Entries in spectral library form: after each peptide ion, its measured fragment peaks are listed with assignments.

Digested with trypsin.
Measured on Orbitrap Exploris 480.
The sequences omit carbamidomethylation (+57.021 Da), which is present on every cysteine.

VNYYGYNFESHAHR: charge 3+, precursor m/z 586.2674
110.071 23 imm(H)
120.080 14 imm(F)
129.102 15
136.076 100 imm(Y)
147.112 9
169.097 20
175.119 34 y(1)
186.123 11 a(2)
193.097 16 internal YG-CO
197.091 18 b(2)-NH3
214.118 56 b(2)
221.092 12 internal YG
235.119 27
250.119 17 internal NY-CO
278.113 15 internal NY
299.138 22
312.177 16 y(2)
332.161 14
377.181 10 b(3)
383.214 19 y(3)
384.155 10 internal YYG
394.702 12
403.707 9
428.288 8
462.772 12
468.233 10
477.776 18
495.224 11
499.232 11 y(8)^2
520.273 12 y(4)
580.763 9 y(9)^2
607.305 33 y(5)
609.274 30 y(10)^2
690.805 14 y(11)^2
705.396 13
736.348 28 y(6)
868.455 9
883.417 26 y(7)
997.458 25 y(8)
1217.539 23 y(10)
Confidence: 99%